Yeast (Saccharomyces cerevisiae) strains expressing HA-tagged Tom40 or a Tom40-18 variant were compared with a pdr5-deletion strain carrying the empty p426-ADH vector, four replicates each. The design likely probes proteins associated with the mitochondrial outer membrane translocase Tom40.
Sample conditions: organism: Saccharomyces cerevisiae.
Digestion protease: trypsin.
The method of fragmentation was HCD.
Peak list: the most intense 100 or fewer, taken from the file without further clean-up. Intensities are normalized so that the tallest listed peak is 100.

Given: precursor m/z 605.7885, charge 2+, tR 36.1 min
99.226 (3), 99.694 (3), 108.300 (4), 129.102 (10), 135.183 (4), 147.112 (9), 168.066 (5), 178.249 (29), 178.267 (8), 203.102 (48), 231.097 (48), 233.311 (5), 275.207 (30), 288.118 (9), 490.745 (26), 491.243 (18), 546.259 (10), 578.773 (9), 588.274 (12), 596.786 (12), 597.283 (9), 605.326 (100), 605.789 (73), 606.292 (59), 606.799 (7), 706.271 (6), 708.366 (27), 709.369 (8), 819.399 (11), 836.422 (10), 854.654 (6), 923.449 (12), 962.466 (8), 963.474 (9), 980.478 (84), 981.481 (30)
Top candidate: TEGSQGNFDKK 99%
Mods: none
Chemical formula: C50H79N15O20
Observed mass: 1209.562 Da
Matched peaks: y9 980.478, parent^2 605.789, parent^2+i 606.292, b2 231.097, a2 203.102, y2 275.207, y9+i 981.481, y6 708.366, y9^2 490.745, y9^2+i 491.243, y8 923.449, parent-H2O^2 596.786, y7-NH3 819.399, y1-H2O 129.102, y10-H2O^2 546.259, y7 836.422, y1 147.112, b3 288.118, parent-H2O^2+i 597.283, y9-H2O+i 963.474, y6+i 709.369, y9-H2O 962.466, parent^2+2i 606.799